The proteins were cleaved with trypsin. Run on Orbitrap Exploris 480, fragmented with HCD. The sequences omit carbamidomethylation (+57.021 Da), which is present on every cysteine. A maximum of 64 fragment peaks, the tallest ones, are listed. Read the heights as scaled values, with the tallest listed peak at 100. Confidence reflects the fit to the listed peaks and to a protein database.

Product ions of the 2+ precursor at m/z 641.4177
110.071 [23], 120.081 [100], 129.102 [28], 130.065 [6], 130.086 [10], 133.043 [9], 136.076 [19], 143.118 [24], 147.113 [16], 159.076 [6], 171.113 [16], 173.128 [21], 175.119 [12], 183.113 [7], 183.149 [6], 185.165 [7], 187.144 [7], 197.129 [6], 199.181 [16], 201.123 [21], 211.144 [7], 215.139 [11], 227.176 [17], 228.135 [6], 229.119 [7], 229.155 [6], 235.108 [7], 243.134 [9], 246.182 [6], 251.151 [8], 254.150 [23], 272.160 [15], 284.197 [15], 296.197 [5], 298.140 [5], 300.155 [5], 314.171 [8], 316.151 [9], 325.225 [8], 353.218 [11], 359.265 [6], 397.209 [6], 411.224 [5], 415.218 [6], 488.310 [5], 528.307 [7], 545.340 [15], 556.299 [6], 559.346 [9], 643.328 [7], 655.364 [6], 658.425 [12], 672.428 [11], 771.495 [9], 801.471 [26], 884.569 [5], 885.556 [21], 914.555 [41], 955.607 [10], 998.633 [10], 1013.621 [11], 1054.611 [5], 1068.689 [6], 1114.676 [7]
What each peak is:
y1 +R	175.119
y5	545.340
y6 +L	658.425
y8 +NL	885.556
y9 +I	998.633
b2 +IG	171.113
b3 +I	284.197
a2	143.118
Call: IGIINLLGLSLR [99%]
Modified residues: none
Calculated monoisotopic mass: 1280.8180 Da
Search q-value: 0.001
Neutral mass: 1280.821 Da